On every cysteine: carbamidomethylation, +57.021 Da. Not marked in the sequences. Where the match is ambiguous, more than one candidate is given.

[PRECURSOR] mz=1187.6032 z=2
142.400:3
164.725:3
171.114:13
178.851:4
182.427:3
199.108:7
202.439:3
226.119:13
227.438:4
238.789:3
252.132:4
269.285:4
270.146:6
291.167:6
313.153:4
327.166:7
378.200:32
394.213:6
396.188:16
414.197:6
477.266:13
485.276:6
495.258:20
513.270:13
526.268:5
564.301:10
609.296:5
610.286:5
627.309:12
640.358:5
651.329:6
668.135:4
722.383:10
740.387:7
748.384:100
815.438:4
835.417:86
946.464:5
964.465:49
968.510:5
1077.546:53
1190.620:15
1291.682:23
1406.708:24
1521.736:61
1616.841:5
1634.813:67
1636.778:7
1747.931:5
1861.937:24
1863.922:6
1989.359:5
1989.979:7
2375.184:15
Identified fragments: 291.167 = y3 +GSK, 378.200 = y4 +S, 477.266 = y5 +V, 564.301 = y6 +S, 651.329 = y7 +S, 748.384 = y8 +P, 835.417 = y9 +S, 964.465 = y10 +E, 1077.546 = y11 +L, 1190.620 = y12 +L, 1291.682 = y13 +T, 1406.708 = y14 +D, 1521.736 = y15 +D, 1634.813 = y16 +L, 1747.931 = y17 +L, 1861.937 = y18 +N, 199.108 = b2 +TP, 270.146 = b3 +A, 327.166 = b4 +G, 414.197 = b5 +S, 513.270 = b6 +V, 627.309 = b7 +N, 740.387 = b8 +L, 968.510 = b10 +LD, 946.464 = y10-H2O, 252.132 = b3-H2O, 396.188 = b5-H2O, 495.258 = b6-H2O, 609.296 = b7-H2O, 610.286 = b7-NH3, 722.383 = b8-H2O, 171.114 = a2, 485.276 = a6, 226.119 = int. PAG, 313.153 = int. PAGS
Top hit: TPAGSVNLLDDTLLESPSSVSGSK, 99%
Modifications: none | Chemical formula: C100H168N26O40 | Monoisotopic mass: 2373.1911 Da | Explained intensity: 88% | Bonds covered: 20 of 23 | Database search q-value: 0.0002 | Taxon: Trichoplusia ni | Observed mass: 2373.192 Da

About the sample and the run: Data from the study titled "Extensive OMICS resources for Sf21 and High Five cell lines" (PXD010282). The study covers Spodoptera frugiperda and Trichoplusia ni. The sample: strain: High Five; material: cells; extract: tryptic peptides, high pH reversed-phase prefractionated; method: MaxQuant Andromeda peak list, HCD FTMS. Digestion was done with trypsin. Fragments with a clear isotope pattern were recalculated as singly charged ions.